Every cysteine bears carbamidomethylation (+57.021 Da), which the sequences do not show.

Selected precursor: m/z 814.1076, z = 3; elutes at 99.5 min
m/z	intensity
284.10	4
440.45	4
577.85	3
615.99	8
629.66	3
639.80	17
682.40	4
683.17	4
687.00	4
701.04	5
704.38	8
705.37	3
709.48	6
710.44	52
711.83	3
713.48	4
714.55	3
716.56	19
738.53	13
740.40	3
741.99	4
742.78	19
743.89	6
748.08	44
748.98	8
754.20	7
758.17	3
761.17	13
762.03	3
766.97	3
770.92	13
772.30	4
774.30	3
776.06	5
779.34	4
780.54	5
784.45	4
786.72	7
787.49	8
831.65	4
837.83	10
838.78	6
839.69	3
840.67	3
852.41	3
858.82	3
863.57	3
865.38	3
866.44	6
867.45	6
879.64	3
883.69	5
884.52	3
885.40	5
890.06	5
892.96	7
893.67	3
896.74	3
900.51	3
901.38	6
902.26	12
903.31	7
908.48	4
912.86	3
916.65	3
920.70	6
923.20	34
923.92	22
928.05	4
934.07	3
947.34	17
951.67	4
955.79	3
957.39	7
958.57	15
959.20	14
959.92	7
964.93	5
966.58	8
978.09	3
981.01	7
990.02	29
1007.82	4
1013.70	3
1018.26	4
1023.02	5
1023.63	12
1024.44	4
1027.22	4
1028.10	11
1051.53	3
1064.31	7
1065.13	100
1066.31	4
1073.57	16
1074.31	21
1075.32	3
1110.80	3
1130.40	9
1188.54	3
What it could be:
1. DPVQRTGKPLSVELGPGLAETIY - 99%
PTMs: none
Elemental formula: C109H178N28O35
Intensity explained: 34%
Cleavages seen: 9 of 22
Taxon: Schizosaccharomyces pombe
Order not fixed by the main ion series: D1-V3, Q4-E13, G15-P16, E20-T21
Explained peaks: {"y6": 709.48, "y20(2+)": 1065.13, "y20(3+)": 710.44, "b13(2+)": 704.38, "b14(2+)": 761.17, "b16(2+)": 837.83, "b18(3+)": 615.99, "b19(2+)": 958.57, "b21(2+)": 1073.57, "b22(2+)": 1130.40, "b12(2+) or b19(3+)": 639.80, "y18(2+) or b18(2+)": 923.20}

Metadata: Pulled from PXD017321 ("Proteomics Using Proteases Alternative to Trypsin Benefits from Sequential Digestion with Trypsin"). Sample from Schizosaccharomyces pombe OY26. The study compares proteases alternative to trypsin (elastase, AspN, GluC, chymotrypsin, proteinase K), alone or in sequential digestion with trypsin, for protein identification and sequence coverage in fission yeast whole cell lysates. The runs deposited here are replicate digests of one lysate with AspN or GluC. Conditions of this sample: strain: oy26; material: whole cell lysate; extract: in-gel digest with AspN. The digesting enzyme was Asp-N. Note that the data were acquired on LTQ Orbitrap Elite with CID fragmentation. Expect fragment mass errors of up to 0.5 m/z.